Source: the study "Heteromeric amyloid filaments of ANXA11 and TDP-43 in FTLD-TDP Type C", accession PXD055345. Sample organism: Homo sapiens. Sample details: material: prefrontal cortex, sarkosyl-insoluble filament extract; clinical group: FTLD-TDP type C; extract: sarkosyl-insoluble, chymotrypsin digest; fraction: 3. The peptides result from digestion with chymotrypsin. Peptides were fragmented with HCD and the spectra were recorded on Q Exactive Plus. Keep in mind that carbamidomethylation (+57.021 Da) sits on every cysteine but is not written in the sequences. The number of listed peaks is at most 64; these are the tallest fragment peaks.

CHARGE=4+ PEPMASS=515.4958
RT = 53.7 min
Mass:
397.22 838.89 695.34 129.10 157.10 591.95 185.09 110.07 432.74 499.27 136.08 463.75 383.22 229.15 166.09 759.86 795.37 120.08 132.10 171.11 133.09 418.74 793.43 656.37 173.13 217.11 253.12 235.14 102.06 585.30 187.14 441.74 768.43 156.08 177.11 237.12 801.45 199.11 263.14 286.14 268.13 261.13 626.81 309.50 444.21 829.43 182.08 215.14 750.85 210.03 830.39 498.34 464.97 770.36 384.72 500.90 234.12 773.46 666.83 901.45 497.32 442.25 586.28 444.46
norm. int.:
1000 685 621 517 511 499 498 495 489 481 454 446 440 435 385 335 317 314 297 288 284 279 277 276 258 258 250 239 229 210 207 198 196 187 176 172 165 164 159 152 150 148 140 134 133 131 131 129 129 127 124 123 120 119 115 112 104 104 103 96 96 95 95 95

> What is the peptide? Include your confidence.
1) SPTPSAEGYQDVRDRMIH | confident

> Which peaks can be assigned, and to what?
y1: 156.08
y7++: 463.75
y7+++: 309.50
y9++: 585.30
y10++: 666.83
y11++: 695.34
y12++: 759.86
y13++: 795.37
y14++: 838.89
y15+++: 591.95
b2: 185.09
b3: 286.14
b15++: 830.39
y12-H2O++: 750.85
b3-H2O: 268.13
a2: 157.10
imm. E: 102.06
imm. H: 110.07
imm. Y: 136.08